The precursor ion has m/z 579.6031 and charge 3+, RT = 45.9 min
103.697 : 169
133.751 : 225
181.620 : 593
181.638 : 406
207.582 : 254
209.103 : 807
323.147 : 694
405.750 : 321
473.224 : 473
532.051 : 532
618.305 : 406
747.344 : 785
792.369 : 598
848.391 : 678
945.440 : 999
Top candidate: AHNPTGVDPTEEQWR
Est. probability: 0.90
PTMs: none; Elemental formula: C74H109N23O26; Theoretical neutral mass: 1735.7914 Da; Mass error: -2.3 ppm; Backbone bonds with an ion: 6 of 14; Measured neutral mass: 1735.787 Da; Peptide ends: one end was not made by the enzyme; Order taken from the database: A1-H2, P4-D8, E12-R15
What each peak is: 618.305 = y4; 747.344 = y5; 848.391 = y6; 945.440 = y7; 473.224 = y7++; 209.103 = b2; 323.147 = b3; 792.369 = b8

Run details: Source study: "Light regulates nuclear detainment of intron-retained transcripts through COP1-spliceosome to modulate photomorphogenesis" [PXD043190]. The biological source of the sample is Arabidopsis thaliana. Proteolysis was carried out with trypsin. Spectra from Orbitrap Fusion, fragmentation method HCD.